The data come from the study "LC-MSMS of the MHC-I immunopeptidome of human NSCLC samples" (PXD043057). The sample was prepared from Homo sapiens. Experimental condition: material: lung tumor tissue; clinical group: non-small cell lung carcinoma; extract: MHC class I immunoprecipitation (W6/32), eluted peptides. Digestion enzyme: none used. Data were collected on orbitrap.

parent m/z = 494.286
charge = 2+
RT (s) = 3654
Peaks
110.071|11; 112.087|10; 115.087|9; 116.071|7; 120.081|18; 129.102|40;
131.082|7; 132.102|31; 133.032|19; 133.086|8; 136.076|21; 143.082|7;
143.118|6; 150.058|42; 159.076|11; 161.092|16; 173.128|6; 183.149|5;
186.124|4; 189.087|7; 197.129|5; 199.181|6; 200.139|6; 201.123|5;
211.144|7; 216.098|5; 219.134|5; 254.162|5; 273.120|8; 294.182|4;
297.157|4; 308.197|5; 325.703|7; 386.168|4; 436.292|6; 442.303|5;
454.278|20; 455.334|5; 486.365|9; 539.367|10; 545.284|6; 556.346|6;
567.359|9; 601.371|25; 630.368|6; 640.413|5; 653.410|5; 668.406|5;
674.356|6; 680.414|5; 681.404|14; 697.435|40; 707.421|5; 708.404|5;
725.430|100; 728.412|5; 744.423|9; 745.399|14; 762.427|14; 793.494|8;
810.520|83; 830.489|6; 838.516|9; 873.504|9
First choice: RPSLITGIM (confident, 99%)
Modifications: none; Monoisotopic mass: 986.5583 Da; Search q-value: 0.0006; Protein: Glutathione S-transferase kappa 1 (GSTK1, Q9Y2Q3); Protein positions: 40-48; Neutral mass: 986.557 Da; Order taken from the database: R1-P2, S3-L4
Fragment ions: 725.43: b7, 810.52: a8, 150.06: y1, 697.44: a7, 454.28: b4, 112.09: imm R-NH3, 539.37: a5, 838.52: b8, 567.36: b5, 325.70: b6-H2O++, 708.40: b7-NH3, 668.41: b6, 707.42: b7-H2O, 640.41: a6, 254.16: b2